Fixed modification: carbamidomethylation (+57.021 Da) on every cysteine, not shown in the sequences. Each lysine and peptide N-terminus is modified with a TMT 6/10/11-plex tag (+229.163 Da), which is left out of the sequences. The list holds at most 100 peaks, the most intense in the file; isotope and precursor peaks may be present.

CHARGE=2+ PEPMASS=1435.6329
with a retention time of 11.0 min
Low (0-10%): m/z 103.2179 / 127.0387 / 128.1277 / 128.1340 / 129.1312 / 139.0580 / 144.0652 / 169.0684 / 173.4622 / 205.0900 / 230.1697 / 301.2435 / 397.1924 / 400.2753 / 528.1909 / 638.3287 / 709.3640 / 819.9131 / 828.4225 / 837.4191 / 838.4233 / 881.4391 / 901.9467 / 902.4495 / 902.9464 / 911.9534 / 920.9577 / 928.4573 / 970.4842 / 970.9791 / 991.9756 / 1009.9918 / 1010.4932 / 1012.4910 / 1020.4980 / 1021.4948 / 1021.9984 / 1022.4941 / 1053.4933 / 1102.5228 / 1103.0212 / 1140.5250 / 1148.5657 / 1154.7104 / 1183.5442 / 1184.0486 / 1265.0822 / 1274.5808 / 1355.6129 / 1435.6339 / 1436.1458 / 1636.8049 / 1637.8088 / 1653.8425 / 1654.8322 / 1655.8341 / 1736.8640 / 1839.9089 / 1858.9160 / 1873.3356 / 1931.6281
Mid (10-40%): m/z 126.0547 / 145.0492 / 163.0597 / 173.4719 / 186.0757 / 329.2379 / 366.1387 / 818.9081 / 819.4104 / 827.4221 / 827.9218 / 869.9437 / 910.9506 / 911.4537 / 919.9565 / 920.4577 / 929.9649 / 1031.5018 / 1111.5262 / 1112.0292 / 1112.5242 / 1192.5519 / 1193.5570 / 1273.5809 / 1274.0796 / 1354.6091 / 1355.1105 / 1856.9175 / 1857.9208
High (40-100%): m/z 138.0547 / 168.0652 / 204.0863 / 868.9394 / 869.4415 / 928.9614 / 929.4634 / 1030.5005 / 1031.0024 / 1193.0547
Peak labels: 204.0863 (HexNAc oxonium), 928.9614 (Y1²⁺), 929.4634 (Y1²⁺+i), 138.0547 (HexNAc fragment oxonium), 168.0652 (HexNAc-2H2O oxonium), 1030.5005 (Y2²⁺), 1031.0024 (Y2²⁺+i), 1193.0547 (Y4²⁺+i), 1192.5519 (Y4²⁺), 929.9649 (Y1²⁺+2i), 1111.5262 (Y3²⁺), 1112.0292 (Y3²⁺+i), 186.0757 (HexNAc-H2O oxonium), 1031.5018 (Y2²⁺+2i), 827.4221 (Y0²⁺), 1856.9175 (Y1), 1274.0796 (Y5²⁺+i), 1193.5570 (Y4²⁺+2i), 827.9218 (Y0²⁺+i), 1857.9208 (Y1+i), 1273.5809 (Y5²⁺), 1112.5242 (Y3²⁺+2i), 366.1387 (HexHexNAc oxonium), 329.2379 (b(1)), 230.1697 (whole tag), 205.0900 (HexNAc oxonium+i), 128.1277 (tag reporter), 1274.5808 (Y5²⁺+2i), 1653.8425 (Y0), 301.2435 (a(1)), 837.4191 (y(8)), 128.1340 (tag reporter), 1654.8322 (Y0+i), 1858.9160 (Y1+2i), 129.1312 (tag reporter), 400.2753 (b(2)), 709.3640 (y(7)), 144.0652 (HexNAc fragment oxonium), 1053.4933 (y(10)), 838.4233 (y(8)+i), 928.4573 (b(7)-NH3), 1435.6339 (precursor²⁺), 828.4225 (Y0²⁺+2i), 139.0580 (HexNAc fragment oxonium+i), 1140.5250 (y(11)), 1655.8341 (Y0+2i), 638.3287 (y(6)), 528.1909 (Hex2HexNAc oxonium), 1436.1458 (precursor²⁺+i), 169.0684 (HexNAc-2H2O oxonium+i)
Call: VAN[Glycan:HexNAc2Hex5]SSEQAGSYVGR, 90%
PTMs: an N-glycan of composition HexNAc2Hex5 on N3
Calculated mass: 2869.2550 Da
Precursor mass error: -1.3 ppm
Explained intensity: 69%
Backbone bonds with an ion: 7 of 13
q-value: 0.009
Protein: Hydrolase-like protein (CTHT_0049390, G0SB94)
Position in protein: 141-154
Residues whose order the peaks leave open: S5-E6, G9-R14

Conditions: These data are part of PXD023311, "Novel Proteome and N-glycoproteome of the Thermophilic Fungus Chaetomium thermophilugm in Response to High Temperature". Sample organism: Thermochaetoides thermophila. Cleavage enzyme: trypsin. Acquisition details: instrument Q Exactive Plus, fragmentation HCD.